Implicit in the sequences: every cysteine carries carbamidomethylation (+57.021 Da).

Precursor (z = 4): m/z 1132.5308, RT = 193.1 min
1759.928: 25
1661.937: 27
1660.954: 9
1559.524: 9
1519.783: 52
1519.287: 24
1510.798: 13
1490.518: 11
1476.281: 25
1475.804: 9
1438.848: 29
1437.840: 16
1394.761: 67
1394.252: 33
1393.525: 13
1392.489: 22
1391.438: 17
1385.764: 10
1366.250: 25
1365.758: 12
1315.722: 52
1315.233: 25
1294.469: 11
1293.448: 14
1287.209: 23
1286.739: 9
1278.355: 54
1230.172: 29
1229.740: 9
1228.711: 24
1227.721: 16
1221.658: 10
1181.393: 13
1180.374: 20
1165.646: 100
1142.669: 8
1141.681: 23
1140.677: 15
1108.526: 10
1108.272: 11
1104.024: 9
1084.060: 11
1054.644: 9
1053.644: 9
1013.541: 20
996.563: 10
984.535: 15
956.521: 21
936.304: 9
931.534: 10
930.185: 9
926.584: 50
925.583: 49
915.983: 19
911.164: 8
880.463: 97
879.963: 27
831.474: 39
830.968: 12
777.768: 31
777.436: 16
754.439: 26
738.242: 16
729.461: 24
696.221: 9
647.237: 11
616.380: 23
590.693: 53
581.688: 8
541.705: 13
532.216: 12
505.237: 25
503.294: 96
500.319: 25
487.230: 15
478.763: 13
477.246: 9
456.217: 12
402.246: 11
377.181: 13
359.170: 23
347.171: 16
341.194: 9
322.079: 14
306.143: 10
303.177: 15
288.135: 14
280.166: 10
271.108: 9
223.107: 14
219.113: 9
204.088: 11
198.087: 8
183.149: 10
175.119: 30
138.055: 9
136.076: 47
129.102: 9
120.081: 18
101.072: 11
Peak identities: 175.12 [y1], 503.29 [y4], 956.52 [y8], 478.76 [y8²⁺], 931.53 [y16²⁺], 1165.65 [y20²⁺], 777.44 [y20³⁺], 1230.17 [y21²⁺], 1315.23 [y23²⁺], 1365.76 [y24²⁺], 1394.25 [y25²⁺], 1475.80 [y26²⁺], 1519.29 [y27²⁺], 341.19 [b3], 456.22 [b4], 738.24 [b6], 1278.36 [b10], 1391.44 [b11], 696.22 [b11²⁺], 1490.52 [b12], 1221.66 [y21-NH3²⁺], 1385.76 [y25-NH3²⁺], 1510.80 [y27-NH3²⁺], 936.30 [b8-H3PO4], 1180.37 [b10-H3PO4], 590.69 [b10-H3PO4²⁺], 1293.45 [b11-H3PO4], 647.24 [b11-H3PO4²⁺], 1559.52 [b13-H2O], 101.07 [Q immonium], 136.08 [Y immonium], 777.77 [y20³⁺+i], 1366.25 [y24²⁺+i], 1394.76 [y25²⁺+i], 1519.78 [y27²⁺+i]
Proposed peptide: [Acetyl]-AARDS[Phospho]DS[Phospho]EEDLVSYGTGLEPLEEGERPKKPIPLQDQTVR (fairly high)
PTMs: acetylation on the N-terminus, phosphorylation on S5 and phosphorylation on S7
Formula: C186H302N52O75P2
Calculated monoisotopic mass: 4526.0891 Da
Cleavages seen: 16 of 38
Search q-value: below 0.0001
From protein: G patch domain-containing protein 1 (GPATCH1, Q9BRR8)
Location: 2-40
Measured neutral mass: 4526.094 Da
Residues whose order the peaks leave open: A1-R3, S5-D6, S7-D10, G17-L18, P20-E23, G24-I31, P32-D35, Q36-V38

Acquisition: The sample derives from Homo sapiens. Sample details: health: multiple myeloma; strain: AMO-1; extract: phosphopeptide enrichment (Fe3+-IMAC). Digest: trypsin. Instrument used: Q Exactive Plus. Fragmentation used: HCD.